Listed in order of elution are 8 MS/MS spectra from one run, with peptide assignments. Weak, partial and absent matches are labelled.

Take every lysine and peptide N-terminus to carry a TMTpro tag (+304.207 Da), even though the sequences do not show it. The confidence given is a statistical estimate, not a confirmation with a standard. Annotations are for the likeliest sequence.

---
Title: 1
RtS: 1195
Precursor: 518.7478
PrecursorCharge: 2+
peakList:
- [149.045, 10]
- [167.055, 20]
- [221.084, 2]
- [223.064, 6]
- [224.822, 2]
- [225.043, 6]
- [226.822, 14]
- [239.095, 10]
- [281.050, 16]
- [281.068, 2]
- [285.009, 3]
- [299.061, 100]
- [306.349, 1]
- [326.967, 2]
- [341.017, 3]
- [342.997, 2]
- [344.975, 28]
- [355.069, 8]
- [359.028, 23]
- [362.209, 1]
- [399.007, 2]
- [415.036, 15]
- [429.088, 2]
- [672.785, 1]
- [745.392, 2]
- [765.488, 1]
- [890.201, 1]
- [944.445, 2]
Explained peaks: nothing assigned
Proposed peptide: no reliable match
Neutral mass: 1035.481 Da

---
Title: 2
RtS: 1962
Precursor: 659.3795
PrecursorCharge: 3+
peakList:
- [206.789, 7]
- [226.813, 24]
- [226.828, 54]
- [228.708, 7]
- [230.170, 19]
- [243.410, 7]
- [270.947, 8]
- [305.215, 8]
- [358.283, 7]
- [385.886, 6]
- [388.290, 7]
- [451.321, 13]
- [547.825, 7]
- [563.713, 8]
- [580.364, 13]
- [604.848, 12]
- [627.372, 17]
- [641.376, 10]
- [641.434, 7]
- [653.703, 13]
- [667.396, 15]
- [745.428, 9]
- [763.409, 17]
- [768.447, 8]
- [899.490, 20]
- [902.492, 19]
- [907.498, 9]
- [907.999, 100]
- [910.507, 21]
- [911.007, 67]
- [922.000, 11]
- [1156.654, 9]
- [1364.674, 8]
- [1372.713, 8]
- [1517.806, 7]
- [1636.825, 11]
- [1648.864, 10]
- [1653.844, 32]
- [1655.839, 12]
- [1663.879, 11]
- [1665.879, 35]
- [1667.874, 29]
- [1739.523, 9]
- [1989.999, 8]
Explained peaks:
- 451.321: y1 +K
- 580.364: y2 +E
- 667.396: y3 +S
- 768.447: y4 +T
- 547.825: b5++
- 604.848: b6++ +N
- 763.409: b9++ +TSE
- 653.703: precursor-NH3+++
- 305.215: whole tag
Proposed peptide: GKGENNTSEK
Posterior probability: 0.90
Formula: C65[13C]21H145N17[15N]6O28 | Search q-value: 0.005 | Neutral mass: 1975.117 Da | Residues whose order the peaks leave open: G1-N5

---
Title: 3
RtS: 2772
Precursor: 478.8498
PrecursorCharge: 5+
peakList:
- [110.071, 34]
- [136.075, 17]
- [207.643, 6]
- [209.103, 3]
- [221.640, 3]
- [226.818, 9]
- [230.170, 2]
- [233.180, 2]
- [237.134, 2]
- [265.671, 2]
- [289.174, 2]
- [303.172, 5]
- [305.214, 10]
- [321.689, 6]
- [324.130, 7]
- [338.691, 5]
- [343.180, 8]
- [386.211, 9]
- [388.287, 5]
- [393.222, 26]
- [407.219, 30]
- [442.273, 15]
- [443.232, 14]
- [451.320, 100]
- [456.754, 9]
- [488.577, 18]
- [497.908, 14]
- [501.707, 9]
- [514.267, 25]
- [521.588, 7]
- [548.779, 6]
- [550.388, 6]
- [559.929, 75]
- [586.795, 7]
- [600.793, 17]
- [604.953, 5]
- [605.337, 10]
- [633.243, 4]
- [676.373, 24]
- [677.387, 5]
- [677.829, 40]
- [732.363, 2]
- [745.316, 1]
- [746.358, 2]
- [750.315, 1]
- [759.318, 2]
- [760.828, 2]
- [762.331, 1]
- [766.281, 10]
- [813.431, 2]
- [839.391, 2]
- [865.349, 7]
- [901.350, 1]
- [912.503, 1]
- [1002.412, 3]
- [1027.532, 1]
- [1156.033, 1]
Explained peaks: nothing assigned
Proposed peptide: no confident match
Neutral mass: 2389.213 Da

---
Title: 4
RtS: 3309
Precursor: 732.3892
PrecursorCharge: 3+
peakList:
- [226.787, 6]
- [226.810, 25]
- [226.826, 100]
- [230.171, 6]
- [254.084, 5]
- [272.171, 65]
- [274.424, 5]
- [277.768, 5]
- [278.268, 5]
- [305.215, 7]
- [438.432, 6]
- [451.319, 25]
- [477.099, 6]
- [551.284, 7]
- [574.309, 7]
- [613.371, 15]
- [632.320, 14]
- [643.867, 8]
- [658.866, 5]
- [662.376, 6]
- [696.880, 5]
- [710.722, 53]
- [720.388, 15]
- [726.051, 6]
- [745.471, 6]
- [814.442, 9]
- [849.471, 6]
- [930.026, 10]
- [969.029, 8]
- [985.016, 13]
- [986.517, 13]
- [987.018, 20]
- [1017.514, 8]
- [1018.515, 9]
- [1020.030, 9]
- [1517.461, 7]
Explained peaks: nothing assigned
Proposed peptide: unidentified
Neutral mass: 2194.146 Da

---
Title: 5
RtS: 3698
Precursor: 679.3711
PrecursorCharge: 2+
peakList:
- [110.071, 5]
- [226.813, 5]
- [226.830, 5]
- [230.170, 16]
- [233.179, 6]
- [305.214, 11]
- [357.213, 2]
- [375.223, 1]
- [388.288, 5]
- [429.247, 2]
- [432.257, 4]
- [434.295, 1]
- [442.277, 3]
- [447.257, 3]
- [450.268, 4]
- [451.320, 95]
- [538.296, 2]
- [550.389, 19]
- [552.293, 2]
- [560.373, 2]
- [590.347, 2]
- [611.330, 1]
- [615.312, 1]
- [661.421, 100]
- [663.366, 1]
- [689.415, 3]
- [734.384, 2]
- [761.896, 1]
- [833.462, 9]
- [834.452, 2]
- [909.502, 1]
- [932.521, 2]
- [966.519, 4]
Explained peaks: nothing assigned
Proposed peptide: not identified
Neutral mass: 1356.728 Da

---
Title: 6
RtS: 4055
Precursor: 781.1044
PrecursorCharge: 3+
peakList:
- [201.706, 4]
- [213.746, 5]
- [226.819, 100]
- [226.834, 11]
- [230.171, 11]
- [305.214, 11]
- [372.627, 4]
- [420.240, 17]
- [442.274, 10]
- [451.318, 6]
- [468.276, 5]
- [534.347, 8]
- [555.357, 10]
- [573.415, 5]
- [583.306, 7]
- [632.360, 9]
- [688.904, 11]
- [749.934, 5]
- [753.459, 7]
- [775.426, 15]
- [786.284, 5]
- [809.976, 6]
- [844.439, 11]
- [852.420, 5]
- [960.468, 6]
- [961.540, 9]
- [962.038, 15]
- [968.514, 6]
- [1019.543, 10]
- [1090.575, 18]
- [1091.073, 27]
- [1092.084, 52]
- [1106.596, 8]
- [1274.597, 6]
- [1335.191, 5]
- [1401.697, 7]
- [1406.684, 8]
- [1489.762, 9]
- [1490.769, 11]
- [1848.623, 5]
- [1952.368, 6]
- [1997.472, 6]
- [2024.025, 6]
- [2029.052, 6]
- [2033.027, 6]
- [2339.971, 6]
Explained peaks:
- 852.420: y7
- 1489.762: y13
- 961.540: y14++ +K
- 420.240: b1 +D
- 632.360: b6++
- 688.904: b7++ +I
- 809.976: b9++ +LE
- 775.426: precursor-NH3+++
- 305.214: whole tag
- 962.038: y14++ isotope
- 1490.769: y13 isotope
Proposed peptide: DKPNAEILEQVAYSR
Posterior probability: 0.80
Neutral mass: 2340.291 Da

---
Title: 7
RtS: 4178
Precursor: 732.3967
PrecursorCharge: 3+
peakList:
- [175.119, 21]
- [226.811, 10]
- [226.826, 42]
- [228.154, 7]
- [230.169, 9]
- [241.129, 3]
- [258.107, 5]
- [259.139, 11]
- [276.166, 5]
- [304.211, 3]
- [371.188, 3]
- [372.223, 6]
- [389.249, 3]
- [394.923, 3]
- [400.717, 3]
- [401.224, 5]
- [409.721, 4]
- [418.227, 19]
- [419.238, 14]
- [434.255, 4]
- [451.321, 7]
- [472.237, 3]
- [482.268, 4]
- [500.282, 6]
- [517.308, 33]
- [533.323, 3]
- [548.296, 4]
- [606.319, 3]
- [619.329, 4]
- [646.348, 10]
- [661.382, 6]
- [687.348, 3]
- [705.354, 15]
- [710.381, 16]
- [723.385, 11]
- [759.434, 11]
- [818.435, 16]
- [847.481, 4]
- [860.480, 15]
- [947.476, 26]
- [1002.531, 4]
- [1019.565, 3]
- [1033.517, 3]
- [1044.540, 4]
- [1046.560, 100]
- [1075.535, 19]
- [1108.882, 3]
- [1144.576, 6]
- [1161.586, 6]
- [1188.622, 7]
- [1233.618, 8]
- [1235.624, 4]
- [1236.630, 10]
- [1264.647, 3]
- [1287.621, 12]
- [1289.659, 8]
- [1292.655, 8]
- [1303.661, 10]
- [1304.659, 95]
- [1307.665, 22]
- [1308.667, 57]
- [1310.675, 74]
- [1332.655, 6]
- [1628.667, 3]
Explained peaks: nothing assigned
Proposed peptide: no confident match
Neutral mass: 2194.168 Da

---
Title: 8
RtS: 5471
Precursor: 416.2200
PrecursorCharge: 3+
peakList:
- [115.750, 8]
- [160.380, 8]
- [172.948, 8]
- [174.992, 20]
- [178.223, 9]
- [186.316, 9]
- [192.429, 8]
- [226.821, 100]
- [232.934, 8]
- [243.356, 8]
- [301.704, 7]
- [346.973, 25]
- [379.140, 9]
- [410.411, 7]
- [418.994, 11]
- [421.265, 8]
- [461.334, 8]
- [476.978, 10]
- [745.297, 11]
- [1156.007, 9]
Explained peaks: nothing assigned
Proposed peptide: no peptide assigned
Neutral mass: 1245.638 Da

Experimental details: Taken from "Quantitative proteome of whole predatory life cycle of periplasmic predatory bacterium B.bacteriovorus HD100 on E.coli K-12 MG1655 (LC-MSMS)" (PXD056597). The specimen is from Bdellovibrio bacteriovorus HD100. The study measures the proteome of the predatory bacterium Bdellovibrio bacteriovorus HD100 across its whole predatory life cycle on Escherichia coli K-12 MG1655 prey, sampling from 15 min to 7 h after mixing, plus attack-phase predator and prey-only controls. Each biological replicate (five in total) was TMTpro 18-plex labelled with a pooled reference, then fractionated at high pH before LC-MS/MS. Sample conditions: strain: HD100 and K-12 MG1655; material: cell pellet; genotype: wild type; medium: Ca/HEPES buffer. The proteins underwent trypsin digestion. MS used: Orbitrap Fusion Lumos.